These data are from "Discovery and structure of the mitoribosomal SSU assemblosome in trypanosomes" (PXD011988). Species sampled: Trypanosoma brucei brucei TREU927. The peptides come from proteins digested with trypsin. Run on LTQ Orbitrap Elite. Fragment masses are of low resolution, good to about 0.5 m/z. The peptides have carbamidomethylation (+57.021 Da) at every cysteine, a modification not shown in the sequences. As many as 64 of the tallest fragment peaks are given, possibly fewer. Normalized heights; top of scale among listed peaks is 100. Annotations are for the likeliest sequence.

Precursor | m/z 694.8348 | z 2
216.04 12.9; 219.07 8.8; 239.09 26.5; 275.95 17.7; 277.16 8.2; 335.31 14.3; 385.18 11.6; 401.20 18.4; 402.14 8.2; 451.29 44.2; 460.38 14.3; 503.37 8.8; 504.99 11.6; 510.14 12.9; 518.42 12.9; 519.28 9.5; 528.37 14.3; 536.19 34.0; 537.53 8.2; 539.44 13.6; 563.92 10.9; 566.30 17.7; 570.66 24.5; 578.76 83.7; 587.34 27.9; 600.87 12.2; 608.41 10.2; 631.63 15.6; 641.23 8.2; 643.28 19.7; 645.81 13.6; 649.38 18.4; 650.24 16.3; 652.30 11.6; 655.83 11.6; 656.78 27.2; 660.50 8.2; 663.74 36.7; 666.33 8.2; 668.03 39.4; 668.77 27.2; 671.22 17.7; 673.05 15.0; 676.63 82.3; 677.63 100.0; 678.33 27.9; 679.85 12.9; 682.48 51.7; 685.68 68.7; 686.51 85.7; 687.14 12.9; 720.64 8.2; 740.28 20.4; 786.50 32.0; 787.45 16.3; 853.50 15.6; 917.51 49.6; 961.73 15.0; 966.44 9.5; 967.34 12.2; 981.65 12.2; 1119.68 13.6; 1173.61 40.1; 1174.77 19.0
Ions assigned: 335.31 is y3+ +TSK; 536.19 is y5+ +NS; 649.38 is y6+ +L; 786.50 is y7+ +H; 917.51 is y8+ +M; 1173.61 is y10+ +QQ; 587.34 is y10++; 216.04 is b2+ +SQ; 740.28 is b6+; 853.50 is b7+ +L; 967.34 is b8+ +N; 685.68 is parent-H2O++; 787.45 is y7+ 13C; 1174.77 is y10+ 13C
Peptide: SQQQMHLNSTSK
Posterior probability: 0.99
Also possible: -
Mods: none; Precursor mass error: +2.6 ppm; Intensity explained: 25%; Cleavages seen: 7 of 11; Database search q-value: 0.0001; Protein match: EngB-type G domain-containing protein (Tb07.22O10.800, Q57XL1); Protein positions: 860-871; Neutral mass: 1387.655 Da; Stretches of unproven order: S1-Q2, T10-K12